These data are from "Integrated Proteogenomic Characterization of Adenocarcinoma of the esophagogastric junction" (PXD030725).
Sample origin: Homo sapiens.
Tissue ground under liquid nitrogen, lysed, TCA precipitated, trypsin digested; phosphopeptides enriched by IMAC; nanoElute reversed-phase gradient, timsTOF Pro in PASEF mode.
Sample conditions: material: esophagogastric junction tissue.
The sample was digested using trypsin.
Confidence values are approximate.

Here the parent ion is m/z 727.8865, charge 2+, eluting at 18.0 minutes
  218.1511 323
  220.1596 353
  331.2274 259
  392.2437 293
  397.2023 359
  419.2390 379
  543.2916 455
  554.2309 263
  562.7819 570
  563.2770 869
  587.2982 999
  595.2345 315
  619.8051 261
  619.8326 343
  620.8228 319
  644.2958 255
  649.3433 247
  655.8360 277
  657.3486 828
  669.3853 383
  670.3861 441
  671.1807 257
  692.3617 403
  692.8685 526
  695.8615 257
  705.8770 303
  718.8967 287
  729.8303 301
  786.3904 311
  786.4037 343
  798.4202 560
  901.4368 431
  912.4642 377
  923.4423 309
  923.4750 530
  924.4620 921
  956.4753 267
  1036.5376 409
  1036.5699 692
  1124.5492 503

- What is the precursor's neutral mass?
  Result 1453.758 Da; calc: (m/z − 1.00728) × 2.

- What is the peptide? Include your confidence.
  {"APLHLHENPDLAK": "99%"}

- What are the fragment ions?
  y2 +AK at 218.1511; y3 +L at 331.2274; y6 +NPD at 657.3486; y7 +E at 786.4037; y8 +H at 923.4423; y9 +L at 1036.5376; y10^2+ +H at 587.2982; y12^2+ +PL at 692.3617; b4 at 419.2390; b6 +LH at 669.3853; b7 +E at 798.4202; b8 +N at 912.4642; b10 +PD at 1124.5492; b10^2+ at 562.7819; precursor-H2O^2+ at 718.8967; y12^2+ iso1 at 692.8685